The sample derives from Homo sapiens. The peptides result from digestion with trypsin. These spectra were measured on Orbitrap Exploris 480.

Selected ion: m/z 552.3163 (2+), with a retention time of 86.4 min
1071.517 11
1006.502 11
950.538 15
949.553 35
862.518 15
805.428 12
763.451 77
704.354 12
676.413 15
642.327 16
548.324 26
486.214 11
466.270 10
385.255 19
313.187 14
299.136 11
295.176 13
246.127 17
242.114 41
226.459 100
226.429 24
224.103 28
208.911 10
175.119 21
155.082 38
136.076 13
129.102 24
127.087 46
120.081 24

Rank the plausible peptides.
GPSVSKYPLR - near certain, 99%

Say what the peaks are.
127.087 (a2); 136.076 (imm Y); 155.082 (b2); 175.119 (y1); 224.103 (b3-H2O); 242.114 (b3); 385.255 (y3); 466.270 (y8-H2O 2+); 548.324 (y4); 676.413 (y5); 763.451 (y6); 862.518 (y7); 949.553 (y8)

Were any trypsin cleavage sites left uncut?
1 missed, following K6.

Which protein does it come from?
Fibronectin (FN1, P02751), residues 1045 to 1054.